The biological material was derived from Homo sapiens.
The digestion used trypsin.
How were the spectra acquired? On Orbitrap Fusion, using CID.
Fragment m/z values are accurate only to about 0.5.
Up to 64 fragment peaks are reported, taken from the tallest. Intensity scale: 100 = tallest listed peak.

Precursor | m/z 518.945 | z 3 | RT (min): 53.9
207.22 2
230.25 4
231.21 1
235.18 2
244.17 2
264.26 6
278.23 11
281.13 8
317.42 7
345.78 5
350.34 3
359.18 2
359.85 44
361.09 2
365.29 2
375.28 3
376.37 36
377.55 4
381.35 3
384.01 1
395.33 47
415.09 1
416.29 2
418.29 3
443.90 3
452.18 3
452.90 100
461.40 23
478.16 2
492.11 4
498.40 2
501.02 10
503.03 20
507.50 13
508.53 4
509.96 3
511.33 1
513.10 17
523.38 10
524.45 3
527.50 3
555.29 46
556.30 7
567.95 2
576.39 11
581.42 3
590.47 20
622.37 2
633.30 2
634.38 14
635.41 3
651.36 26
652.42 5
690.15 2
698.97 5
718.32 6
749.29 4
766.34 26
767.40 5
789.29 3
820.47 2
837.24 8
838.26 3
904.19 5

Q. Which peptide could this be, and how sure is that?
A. (+229.16)-MGHYADQFK(+229.16) - 0.99

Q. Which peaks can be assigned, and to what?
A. 278.23 is b3++ | 359.85 is b4++ | 376.37 is y1+ | 377.55 is y1+ isotope | 395.33 is b5++ | 418.29 is b2+ | 452.90 is b6++ | 501.02 is y6++ | 513.10 is precursor-H2O+++ | 523.38 is y2+ | 524.45 is y2+ isotope | 555.29 is b3+ | 556.30 is b3+ isotope | 590.47 is b8++ | 634.38 is y3-NH3+ | 635.41 is y3-NH3+ isotope | 651.36 is y3+ | 652.42 is y3+ isotope | 718.32 is b4+ | 766.34 is y4+ | 767.40 is y4+ isotope | 789.29 is b5+